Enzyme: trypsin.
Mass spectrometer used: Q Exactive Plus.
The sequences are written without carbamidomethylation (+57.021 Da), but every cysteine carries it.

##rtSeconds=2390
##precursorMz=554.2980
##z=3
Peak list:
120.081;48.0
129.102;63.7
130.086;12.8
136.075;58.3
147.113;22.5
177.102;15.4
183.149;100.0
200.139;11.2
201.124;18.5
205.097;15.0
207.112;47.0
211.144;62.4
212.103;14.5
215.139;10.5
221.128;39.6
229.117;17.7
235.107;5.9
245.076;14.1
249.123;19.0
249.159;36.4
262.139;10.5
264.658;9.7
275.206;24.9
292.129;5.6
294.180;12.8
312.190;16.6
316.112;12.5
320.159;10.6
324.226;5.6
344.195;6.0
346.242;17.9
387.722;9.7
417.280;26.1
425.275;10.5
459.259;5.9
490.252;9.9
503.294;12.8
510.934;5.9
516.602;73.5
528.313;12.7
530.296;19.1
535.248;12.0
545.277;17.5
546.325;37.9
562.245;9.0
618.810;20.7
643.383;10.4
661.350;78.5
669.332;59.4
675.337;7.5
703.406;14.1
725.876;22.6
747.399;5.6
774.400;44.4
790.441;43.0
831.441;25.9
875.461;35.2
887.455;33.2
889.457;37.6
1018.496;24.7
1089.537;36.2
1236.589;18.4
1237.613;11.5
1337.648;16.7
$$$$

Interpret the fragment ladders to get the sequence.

Precursor m/z 554.2980 at 3+ works out to 1659.872 Da neutral mass.

y ladder as read from the C-terminus, with water plus a proton (19.018) as the base:
y1 147.113: +128.095 = K
y2 275.206: +128.093 = K
y3 346.242: +71.036 = A
y4 417.280: +71.038 = A
y5 546.325: +129.045 = E
y6 661.350: +115.025 = D
y8 889.457: +228.107 = a gap that may be D + L/I, or E + V, or M + P (this step gives no order)
y9 1018.496: +129.039 = E
y10 1089.537: +71.041 = A
y11 1236.589: +147.052 = F
y12 1337.648: +101.059 = T
Gap from the last y ion to MH+: 323.23 = a gap, not read here

With a proton (1.007) as the starting point, the b ladder from the N-terminus reads:
b2 211.144: +210.137 = a gap that may be L/I + P (this step gives no order)
b3 324.226: +113.082 = L/I
b4 425.275: +101.049 = T
b6 643.383: +218.108 = a gap that may be A + F (this step gives no order)
b8 887.455: +244.072 = a gap that may be D + E, or M(+15.99) + P (this step gives no order)

From b 887.455, y 889.457 and the neutral mass: 115.03 = D
From b 887.455, y 661.350 and the neutral mass: 113.08 = L/I

So far the sequence reads {210.137}LTFAEDLDEAAKK, with masses in place of the unread parts. L stands for leucine or isoleucine, which have the same mass.

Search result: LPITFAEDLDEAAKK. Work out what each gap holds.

LP weighs 210.137, for the gap of 210.137.
Peptide mass: 1659.872 Da (calculated).

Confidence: 99%
Peaks accounted for: 120.081 immonium F, 129.102 y1-18, 130.086 y1-17, 147.113 y1, 183.149 a2, 200.139 int. AK, 201.124 int. DL-28, 211.144 b2, 215.139 int. IT, 221.128 int. TF-28, 229.117 int. DL, 245.076 int. ED, 249.123 int. TF, 264.658 y5-18^2, 275.206 y2, 294.180 int. PIT-18, 312.190 int. PIT, 316.112 int. AED, 320.159 int. TFA, 324.226 b3, 346.242 y3, 387.722 y7^2, 417.280 y4, 425.275 b4, 459.259 int. PITF, 516.602 y14^3, 528.313 y5-18, 530.296 int. PITFA, 545.277 y10^2, 546.325 y5, 618.810 y11^2, 643.383 b6, 661.350 y6, 669.332 y12^2, 725.876 y13^2, 774.400 y14^2, 887.455 b8, 889.457 y8, 1018.496 y9, 1089.537 y10, 1236.589 y11, 1337.648 y12